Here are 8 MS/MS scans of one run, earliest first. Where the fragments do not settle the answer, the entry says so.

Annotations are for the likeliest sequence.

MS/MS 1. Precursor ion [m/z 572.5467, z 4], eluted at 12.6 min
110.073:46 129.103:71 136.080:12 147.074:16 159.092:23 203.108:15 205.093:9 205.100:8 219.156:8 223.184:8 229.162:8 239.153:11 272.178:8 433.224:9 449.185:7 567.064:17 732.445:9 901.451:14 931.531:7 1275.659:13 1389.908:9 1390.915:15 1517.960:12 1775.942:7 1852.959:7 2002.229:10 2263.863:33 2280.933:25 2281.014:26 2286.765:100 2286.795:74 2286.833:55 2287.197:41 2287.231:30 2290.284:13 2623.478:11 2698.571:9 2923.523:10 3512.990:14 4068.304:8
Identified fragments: no ion series assigned
Ranked matches: unassigned

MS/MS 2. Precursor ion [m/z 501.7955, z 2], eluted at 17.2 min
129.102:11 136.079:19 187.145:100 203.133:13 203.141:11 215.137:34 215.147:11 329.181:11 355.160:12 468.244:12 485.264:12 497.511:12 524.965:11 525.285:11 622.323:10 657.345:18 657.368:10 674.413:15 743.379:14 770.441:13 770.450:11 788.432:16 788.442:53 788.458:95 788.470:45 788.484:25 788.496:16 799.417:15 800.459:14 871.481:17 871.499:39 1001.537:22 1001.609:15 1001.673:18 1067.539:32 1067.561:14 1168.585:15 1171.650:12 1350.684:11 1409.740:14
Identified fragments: 203.141 [y2], 674.413 [y6], 788.458 [y7], 215.137 [b2], 329.181 [b3], 800.459 [b7], 871.481 [b8], 770.441 [y7-18], 187.145 [a2]
Ranked matches:
* TLNEKLTAL (80%)

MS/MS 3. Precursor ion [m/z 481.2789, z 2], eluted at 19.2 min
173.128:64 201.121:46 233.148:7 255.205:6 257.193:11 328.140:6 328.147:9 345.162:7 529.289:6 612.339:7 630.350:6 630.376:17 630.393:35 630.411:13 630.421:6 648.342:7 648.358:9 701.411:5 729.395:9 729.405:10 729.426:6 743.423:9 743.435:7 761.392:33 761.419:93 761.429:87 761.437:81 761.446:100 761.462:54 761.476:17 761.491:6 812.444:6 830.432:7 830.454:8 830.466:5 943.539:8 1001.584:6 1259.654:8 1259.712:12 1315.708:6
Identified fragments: 233.148 [y2], 630.393 [y6], 761.437 [y7], 201.121 [b2], 729.405 [b7], 830.454 [b8], 743.423 [y7-18], 812.444 [b8-18], 173.128 [a2], 701.411 [a7]
Ranked matches:
* TVMGRIATL (90%)
Monoisotopic mass: 960.5426 Da | Error: +0.6 ppm | Explained intensity: 32% | Bonds covered: 4 of 8 | Residues whose order the peaks leave open: T1-V2, G4-A7

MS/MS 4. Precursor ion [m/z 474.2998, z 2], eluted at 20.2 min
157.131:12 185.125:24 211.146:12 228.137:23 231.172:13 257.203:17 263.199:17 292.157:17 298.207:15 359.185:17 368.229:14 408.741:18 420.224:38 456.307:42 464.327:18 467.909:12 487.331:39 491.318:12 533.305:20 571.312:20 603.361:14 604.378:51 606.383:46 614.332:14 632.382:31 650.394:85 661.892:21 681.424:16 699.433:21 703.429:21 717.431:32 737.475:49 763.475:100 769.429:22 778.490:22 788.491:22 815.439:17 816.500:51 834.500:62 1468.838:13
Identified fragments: 231.172 [y2], 487.331 [y4], 650.394 [y5], 763.475 [y6], 834.500 [y7], 185.125 [b2], 298.207 [b3], 717.431 [b6], 816.500 [b7], 157.131 [a2], 420.224 [internal-YKQ]
Ranked matches:
* LAIYKQVL (98%)
Monoisotopic mass: 946.5852 Da | Error: -0.1 ppm | Explained intensity: 42% | Bonds covered: 6 of 7 | Residues whose order the peaks leave open: K5-Q6

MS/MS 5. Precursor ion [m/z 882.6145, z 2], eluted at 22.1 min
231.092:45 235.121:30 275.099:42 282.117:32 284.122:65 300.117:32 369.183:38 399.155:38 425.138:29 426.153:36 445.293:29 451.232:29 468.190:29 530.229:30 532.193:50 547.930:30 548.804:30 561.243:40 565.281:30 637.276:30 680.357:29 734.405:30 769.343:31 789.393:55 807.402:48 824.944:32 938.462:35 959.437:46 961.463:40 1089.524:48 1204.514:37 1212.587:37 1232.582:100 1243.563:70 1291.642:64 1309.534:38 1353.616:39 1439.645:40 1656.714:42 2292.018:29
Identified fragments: no ion series assigned
Ranked matches: not identified

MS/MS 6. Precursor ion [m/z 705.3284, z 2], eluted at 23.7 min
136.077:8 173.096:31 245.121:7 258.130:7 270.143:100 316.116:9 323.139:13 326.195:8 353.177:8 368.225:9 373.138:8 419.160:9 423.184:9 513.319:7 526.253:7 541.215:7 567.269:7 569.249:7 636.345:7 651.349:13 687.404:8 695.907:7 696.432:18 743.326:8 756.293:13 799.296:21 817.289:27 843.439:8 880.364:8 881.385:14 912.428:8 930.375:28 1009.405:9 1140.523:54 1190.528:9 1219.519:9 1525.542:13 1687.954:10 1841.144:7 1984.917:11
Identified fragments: 173.096 [y2], 270.143 [y3], 316.116 [b3], 817.289 [b8], 930.375 [b9], 1140.523 [b11], 373.138 [internal-EAGD]
Ranked matches:
* EGEAGDEELPLPPG (90%)
Monoisotopic mass: 1408.6358 Da | Error: +4.6 ppm | Explained intensity: 45% | Bonds covered: 5 of 13 | Residues whose order the peaks leave open: E1-E3, A4-E8, P10-L11, P13-G14

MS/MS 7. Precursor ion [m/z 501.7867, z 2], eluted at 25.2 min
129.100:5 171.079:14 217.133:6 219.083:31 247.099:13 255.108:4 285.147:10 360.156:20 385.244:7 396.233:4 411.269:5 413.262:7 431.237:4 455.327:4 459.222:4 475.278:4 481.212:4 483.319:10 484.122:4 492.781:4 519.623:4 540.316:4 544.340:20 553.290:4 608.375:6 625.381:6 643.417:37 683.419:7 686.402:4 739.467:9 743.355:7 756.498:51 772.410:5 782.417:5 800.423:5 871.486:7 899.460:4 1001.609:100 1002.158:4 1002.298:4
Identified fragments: 544.340 [y5], 643.417 [y6], 756.498 [y7], 360.156 [b3], 459.222 [b4], 686.402 [b6], 800.423 [b7], 871.486 [b8], 739.467 [y7-17], 782.417 [b7-18], 219.083 [a2], 492.781 [p-18(2+)]
Ranked matches:
* DMLVKVNAL (95%)
Monoisotopic mass: 1001.5580 Da | Error: +0.9 ppm | Explained intensity: 43% | Bonds covered: 6 of 8 | Residues whose order the peaks leave open: D1-M2, K5-V6

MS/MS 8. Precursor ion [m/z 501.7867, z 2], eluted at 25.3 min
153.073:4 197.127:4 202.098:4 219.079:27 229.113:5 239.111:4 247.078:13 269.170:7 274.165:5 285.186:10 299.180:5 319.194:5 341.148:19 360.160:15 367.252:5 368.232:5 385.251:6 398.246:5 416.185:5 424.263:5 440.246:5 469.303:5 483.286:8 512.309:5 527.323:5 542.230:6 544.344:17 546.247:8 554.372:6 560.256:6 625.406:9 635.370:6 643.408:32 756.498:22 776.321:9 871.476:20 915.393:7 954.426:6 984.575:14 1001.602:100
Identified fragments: 544.344 [y5], 643.408 [y6], 756.498 [y7], 247.078 [b2], 360.160 [b3], 871.476 [b8], 527.323 [y5-17], 219.079 [a2]
Ranked matches:
* DMLVKVNAL (85%)
* DMLIERIL (5%)
Monoisotopic mass: 1001.5580 Da | Error: +0.9 ppm | Explained intensity: 33% | Bonds covered: 4 of 8 | Residues whose order the peaks leave open: D1-M2, K5-A8

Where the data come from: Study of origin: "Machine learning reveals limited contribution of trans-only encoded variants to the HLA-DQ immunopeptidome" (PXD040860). This one is from Homo sapiens. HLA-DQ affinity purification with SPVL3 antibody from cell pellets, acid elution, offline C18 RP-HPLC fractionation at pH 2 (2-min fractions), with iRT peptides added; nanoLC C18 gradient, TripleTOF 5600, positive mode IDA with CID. The sample: run type: fraction series; strain: IHW09023; material: HLA-homozygous B lymphoblastoid cells; medium: RPMI with 15% fetal bovine serum and sodium pyruvate; extract: HLA-DQ-bound peptides (SPVL3 antibody affinity eluate); fraction: RP-HPLC fraction 21. Digestion protocol: none (no protease). MS/MS acquired on TripleTOF 5600.